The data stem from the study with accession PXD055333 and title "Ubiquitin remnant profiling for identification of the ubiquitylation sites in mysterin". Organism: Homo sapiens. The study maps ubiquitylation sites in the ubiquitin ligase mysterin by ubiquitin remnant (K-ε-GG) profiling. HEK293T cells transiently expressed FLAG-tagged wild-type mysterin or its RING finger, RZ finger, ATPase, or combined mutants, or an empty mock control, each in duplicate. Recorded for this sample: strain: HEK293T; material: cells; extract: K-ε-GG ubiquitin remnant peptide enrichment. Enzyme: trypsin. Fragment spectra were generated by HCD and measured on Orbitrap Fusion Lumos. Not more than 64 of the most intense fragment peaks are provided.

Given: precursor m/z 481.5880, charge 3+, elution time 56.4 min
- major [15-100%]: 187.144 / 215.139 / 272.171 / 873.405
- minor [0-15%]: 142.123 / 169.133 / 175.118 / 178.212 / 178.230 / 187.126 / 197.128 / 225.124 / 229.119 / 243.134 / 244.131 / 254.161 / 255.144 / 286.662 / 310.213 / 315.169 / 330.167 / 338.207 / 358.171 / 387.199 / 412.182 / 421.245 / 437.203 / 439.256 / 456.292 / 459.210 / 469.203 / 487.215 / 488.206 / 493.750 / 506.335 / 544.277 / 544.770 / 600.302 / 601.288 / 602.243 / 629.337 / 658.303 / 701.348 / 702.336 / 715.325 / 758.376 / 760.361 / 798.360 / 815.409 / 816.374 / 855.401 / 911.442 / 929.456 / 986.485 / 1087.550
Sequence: ELLTLDEK(gg)DPR
Certainty: firm, 99%
Calculated mass: 1441.7413 Da; Explained intensity: 72%; Bonds covered: 9 of 10; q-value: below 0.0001; Taxon: Homo sapiens
What each peak is:
272.17: y2
215.14: a2
873.41: y6
175.12: y1
602.24: internal DEK(gg)D
439.26: b4-H2O
243.13: b2
758.38: y5
487.22: internal DEK(gg)
358.17: internal K(gg)D
986.49: y7
629.34: y4
225.12: b2-H2O
338.21: b3-H2O
469.20: internal DEK(gg)-H2O
255.14: y2-NH3
330.17: internal TLD
544.28: y8^2
229.12: internal LD
387.20: y3
855.40: y6-H2O
459.21: internal TLDE
1087.55: y8
493.75: y7^2
254.16: y2-H2O
600.30: internal LDEK(gg)
315.17: y4^2
437.20: y6^2